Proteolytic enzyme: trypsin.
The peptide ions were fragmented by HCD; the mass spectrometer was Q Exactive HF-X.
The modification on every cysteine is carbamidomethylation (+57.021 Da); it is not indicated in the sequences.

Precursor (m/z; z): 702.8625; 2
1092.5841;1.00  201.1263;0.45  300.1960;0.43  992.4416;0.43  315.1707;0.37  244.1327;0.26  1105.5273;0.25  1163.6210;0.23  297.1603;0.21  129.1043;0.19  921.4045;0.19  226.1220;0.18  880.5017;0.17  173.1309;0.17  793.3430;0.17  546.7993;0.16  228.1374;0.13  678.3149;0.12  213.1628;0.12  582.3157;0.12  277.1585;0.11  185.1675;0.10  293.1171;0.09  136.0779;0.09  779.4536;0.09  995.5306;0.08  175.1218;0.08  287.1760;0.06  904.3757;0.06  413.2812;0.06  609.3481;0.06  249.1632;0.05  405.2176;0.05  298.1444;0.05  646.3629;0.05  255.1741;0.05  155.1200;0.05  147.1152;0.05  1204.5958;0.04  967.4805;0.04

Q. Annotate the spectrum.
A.
ion	m/z
y1 +R	175.1218
y3 +ET	405.2176
y6 +SAD	678.3149
y7 +D	793.3430
y8 +Q	921.4045
y9 +A	992.4416
y10 +I	1105.5273
y11 +V	1204.5958
b2 +SL	201.1263
b3 +V	300.1960
b4 +I	413.2812
y8-NH3	904.3757
a2	173.1309

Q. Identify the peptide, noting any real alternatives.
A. {"SLVIAQDSADETR": "near certain, 99%"}

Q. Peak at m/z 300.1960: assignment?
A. The ion observed at m/z 300.1960 is b3. It represents the first 3 residues (SLV), charge 1+.

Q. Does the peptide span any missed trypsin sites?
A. Zero missed sites.

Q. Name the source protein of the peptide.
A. Cell-division initiation protein (divIVA, A0A2X0QMI4, Brochothrix thermosphacta), residues 70 to 82; it is shared, with other genes numbering 1.

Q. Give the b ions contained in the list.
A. b2, b3 and b4.